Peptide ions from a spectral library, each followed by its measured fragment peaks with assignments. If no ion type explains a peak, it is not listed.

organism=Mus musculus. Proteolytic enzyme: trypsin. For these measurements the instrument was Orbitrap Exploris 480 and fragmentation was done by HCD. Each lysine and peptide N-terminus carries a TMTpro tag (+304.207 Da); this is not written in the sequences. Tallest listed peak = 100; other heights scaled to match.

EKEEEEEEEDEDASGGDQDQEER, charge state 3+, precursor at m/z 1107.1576
175.120 52 y1
304.164 26 y2
305.217 13 cleaved tag
434.260 23 b1
498.310 22 b3²⁺
543.257 10 y4-H2O
561.267 96 y4
562.832 9 b4²⁺
627.352 15 b5²⁺
659.268 9 y5-NH3
676.293 18 y5
691.872 51 b6²⁺
756.394 29 b7²⁺
787.330 18 y6-NH3
804.354 100 y6
820.917 19 b8²⁺
821.420 33 b8²⁺ M+1
885.447 11 b9²⁺
885.941 14 b9²⁺ M+1
919.383 11 y7
942.955 19 b10²⁺
943.455 42 b10²⁺ M+1
976.401 28 y8
1033.424 45 y9
1064.989 19 b12²⁺
1065.491 44 b12²⁺ M+1
1100.507 13 b13²⁺
1101.158 17 precursor-H2O³⁺
1120.459 49 y10
1191.494 84 y11
1306.526 24 y12
1417.556 12 y13-H2O
1435.565 44 y13
1550.594 24 y14
1679.645 9 y15
1680.639 13 y15 M+1
1808.680 10 y16
Chance of being right: 0.99

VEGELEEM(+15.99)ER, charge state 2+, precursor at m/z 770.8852
175.120 20 y1
287.137 2 y2-NH3
304.164 5 y2
305.216 7 cleaved tag
376.290 7 a1
387.202 8 y3-CH4SO
404.285 13 b1
451.200 2 y3
516.245 7 y4-CH4SO
533.329 6 b2
580.244 4 y4
691.399 2 a4
719.395 15 b4
738.884 100 precursor-CH4SO²⁺
758.372 8 y6-CH4SO
804.485 2 a5
832.480 9 b5
944.438 13 y8-CH4SO
961.525 9 b6
1062.572 4 a7
1073.482 12 y9-CH4SO
1090.568 9 b7
1348.627 2 b9-H2O
Chance of being right: 0.99